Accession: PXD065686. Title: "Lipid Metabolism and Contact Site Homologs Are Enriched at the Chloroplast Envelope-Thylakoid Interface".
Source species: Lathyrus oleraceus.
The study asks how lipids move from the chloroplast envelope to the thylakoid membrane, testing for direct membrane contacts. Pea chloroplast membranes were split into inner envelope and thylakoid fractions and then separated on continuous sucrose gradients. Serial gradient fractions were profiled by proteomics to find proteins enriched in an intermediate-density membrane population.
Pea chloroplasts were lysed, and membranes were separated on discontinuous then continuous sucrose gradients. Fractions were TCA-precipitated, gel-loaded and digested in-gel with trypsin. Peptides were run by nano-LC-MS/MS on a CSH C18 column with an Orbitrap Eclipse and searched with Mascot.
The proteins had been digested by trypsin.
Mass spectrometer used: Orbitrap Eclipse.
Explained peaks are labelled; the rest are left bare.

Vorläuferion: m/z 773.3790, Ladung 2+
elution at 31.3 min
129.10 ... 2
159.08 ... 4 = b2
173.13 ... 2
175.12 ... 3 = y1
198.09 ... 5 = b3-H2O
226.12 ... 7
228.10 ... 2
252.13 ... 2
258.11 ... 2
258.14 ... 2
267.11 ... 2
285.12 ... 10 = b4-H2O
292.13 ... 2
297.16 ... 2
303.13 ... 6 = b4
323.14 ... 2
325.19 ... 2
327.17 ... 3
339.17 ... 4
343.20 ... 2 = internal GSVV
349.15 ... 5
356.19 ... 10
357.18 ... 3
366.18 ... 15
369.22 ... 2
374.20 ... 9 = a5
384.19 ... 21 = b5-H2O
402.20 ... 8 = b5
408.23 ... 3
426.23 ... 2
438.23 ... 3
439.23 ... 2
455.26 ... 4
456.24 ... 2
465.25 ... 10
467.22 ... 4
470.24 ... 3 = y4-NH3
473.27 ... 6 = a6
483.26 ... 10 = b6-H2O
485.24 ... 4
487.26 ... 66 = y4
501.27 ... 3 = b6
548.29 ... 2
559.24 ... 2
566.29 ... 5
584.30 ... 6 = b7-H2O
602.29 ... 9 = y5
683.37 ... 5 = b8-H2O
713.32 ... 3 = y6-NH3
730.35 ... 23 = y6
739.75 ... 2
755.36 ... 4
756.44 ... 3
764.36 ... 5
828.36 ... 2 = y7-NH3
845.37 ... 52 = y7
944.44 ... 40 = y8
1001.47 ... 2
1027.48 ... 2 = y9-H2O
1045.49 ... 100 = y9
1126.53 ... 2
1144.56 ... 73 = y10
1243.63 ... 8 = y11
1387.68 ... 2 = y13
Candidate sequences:
* GTGSVVTVDQDPNTR 0.99
Mods: none | Monoisotopic mass: 1544.7431 Da | Precursor error: +0.2 ppm | Share of listed intensity explained: 79% | Species: Pisum sativum | Precursor neutral mass: 1544.743 Da